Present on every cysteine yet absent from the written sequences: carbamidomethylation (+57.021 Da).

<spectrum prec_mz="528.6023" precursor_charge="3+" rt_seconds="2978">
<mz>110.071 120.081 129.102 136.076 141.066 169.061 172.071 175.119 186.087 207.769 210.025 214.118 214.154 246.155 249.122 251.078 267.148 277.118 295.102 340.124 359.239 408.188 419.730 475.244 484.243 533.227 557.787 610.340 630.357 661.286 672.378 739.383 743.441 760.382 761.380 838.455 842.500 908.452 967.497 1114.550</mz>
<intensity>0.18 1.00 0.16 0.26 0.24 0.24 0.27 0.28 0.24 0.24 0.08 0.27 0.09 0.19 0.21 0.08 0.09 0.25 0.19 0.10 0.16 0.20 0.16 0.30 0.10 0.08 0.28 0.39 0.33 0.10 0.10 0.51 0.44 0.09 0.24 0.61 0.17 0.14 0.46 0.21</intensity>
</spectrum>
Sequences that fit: {"ANGNLFEVENHLAR": "99%"}
Molecular formula: C68H106N22O22 | Calculated monoisotopic mass: 1582.7852 Da | Mass error: -0.1 ppm | Matched intensity: 63% | Bonds covered: 9 of 13 | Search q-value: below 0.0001 | From protein: Ferritin (RAM_00750, A0A9R0NQA0) | Protein positions: 154-167 | Precursor neutral mass: 1582.785 Da | Order not fixed by the main ion series: A1-N2, G3-L5, N10-H11
Assigned peaks: 110.071: immonium H; 120.081: immonium F; 169.061: b2-NH3; 172.071: internal-NG; 175.119: y1; 186.087: b2; 246.155: y2; 249.122: internal-FE-CO; 277.118: internal-FE; 340.124: b4-NH3; 359.239: y3; 419.730: y7 2+; 475.244: y8-H2O 2+; 484.243: y8 2+; 557.787: y9 2+; 610.340: y5; 739.383: y6; 838.455: y7; 967.497: y8; 1114.550: y9

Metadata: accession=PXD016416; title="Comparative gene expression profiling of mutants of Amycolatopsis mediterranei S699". The origin of the sample is Amycolatopsis mediterranei S699. Recorded for this sample: material: cells. Enzyme: trypsin. MS instrument: Q Exactive.